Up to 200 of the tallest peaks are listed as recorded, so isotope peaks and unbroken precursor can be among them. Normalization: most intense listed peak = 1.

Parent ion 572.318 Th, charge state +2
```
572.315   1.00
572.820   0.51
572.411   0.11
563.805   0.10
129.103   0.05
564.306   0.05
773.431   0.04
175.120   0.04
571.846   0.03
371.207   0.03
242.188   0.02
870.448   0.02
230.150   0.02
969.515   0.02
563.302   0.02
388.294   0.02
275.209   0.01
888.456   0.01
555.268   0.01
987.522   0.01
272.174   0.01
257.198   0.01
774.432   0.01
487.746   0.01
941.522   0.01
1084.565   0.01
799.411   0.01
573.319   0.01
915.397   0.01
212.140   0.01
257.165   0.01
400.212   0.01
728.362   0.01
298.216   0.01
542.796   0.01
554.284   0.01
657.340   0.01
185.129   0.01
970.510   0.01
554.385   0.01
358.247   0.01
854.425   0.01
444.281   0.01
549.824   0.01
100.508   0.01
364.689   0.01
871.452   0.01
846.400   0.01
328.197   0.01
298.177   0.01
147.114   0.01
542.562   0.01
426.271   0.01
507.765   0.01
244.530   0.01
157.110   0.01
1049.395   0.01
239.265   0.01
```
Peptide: RVDSQAAAAVR - 99%
Mods: none; Chemical formula: C46H82N18O16; Calculated monoisotopic mass: 1142.6156 Da; Matched intensity: 81%; Bonds covered: 8 of 10; Protein match: Penicillin binding protein transpeptidase domain (DEACI_0195, A0A8S0WQV9); Location: 125-135
Matched peaks: 175.120 -> y_1+, 773.431 -> y_8+, 888.456 -> y_9+, 987.522 -> y_10+, 371.207 -> b_3+, 657.340 -> b_6+, 728.362 -> b_7+, 364.689 -> b_7++, 799.411 -> b_8+, 400.212 -> b_8++, 870.448 -> b_9+, 969.515 -> b_10+, 157.110 -> y_1-H2O+, 257.165 -> y_2-NH3+, 328.197 -> y_3-NH3+, 941.522 -> a_10+, 563.805 -> prec-NH3++, 572.315 -> prec++, 564.306 -> prec-NH3++ 13C, 572.820 -> prec++ 13C, 573.319 -> prec++ 13C2, 774.432 -> y_8+ 13C, 871.452 -> b_9+ 13C, 970.510 -> b_10+ 13C

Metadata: organism=Acididesulfobacillus acetoxydans. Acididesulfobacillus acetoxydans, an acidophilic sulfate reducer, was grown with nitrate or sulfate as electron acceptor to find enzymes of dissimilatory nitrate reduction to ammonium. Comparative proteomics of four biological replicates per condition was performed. The sample: strain: DSM 29876; material: cells; medium: anoxic basal medium with glycerol and yeast extract; time: mid-exponential phase; treatment: sulfate as electron acceptor (20 mM sulfate). The protein sample was treated with trypsin for digestion. Mass spectrometer Orbitrap Exploris 480, fragmentation HCD.